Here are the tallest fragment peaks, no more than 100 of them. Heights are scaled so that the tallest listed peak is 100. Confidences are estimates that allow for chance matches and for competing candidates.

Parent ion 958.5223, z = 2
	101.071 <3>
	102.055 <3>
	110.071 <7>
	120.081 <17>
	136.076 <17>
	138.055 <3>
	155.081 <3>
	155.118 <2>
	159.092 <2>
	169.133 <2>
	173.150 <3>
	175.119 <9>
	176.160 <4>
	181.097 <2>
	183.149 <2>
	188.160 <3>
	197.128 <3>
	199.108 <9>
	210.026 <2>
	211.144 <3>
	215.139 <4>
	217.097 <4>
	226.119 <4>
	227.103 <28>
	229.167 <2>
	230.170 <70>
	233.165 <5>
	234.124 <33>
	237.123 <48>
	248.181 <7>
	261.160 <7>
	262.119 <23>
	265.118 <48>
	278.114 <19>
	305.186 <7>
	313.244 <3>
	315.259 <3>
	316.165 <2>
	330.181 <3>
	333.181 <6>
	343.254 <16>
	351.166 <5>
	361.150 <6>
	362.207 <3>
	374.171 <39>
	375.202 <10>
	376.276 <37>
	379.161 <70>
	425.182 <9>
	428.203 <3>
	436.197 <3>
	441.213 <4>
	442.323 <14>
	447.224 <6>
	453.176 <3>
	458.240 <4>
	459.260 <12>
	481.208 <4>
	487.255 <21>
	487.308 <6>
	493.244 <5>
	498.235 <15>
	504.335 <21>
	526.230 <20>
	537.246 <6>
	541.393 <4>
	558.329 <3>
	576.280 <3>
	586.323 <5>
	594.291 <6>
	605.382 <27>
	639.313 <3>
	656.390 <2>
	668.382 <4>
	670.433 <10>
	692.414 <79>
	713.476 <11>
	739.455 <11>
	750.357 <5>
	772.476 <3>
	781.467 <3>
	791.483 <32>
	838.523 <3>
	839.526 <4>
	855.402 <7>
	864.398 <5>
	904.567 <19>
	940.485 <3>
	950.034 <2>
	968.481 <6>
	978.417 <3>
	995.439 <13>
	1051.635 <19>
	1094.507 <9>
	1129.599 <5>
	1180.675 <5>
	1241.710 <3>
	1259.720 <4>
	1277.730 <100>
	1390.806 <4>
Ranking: {"TYNFLPEFLVSTQK(tmt)": "high, 99%"}
Modified residues: a TMT 6/10/11-plex tag on K14 | Elemental formula: C88[13C]4H139N18[15N]O25 | Share of listed intensity explained: 75% | Protein: Leukocyte elastase inhibitor (SERPINB1, P30740) | Protein positions: 97-110 | Observed mass: 1915.030 Da | Order not shown by the fragments: T1-Y2
Fragment annotation:
immonium Q: 101.071
immonium E: 102.055
immonium F: 120.081
immonium Y: 136.076
int. LP-CO: 183.149
int. PE-CO: 199.108
int. LP: 211.144
int. PE: 227.103
cleaved tag: 230.170
int. FL-CO: 233.165
int. NF-CO: 234.124
a(2): 237.123
int. FL: 261.160
int. NF: 262.119
b(2): 265.118
int. YN: 278.114
a(3): 351.166
b(3)-H2O: 361.150
int. PEF: 374.171
int. NFL: 375.202
y(1): 376.276
b(3): 379.161
int. YNF: 425.182
int. FLPE: 487.255
y(2)-NH3: 487.308
a(4): 498.235
y(2): 504.335
b(4): 526.230
int. PEFLV: 586.323
y(3): 605.382
b(5): 639.313
y(4): 692.414
y(5): 791.483
y(6): 904.567
y(7): 1051.635
y(8): 1180.675
y(9)-H2O: 1259.720
y(9): 1277.730
y(10): 1390.806

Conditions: Sample species: Homo sapiens. Conditions of this sample: material: esophageal biopsy; multiplexed: Barrett's esophagus, paired adjacent normal and non-Barrett's control biopsies. Enzyme: trypsin. Instrument of acquisition: Q Exactive HF-X. Where isotope peaks gave a fragment's charge, it was converted to its singly charged m/z.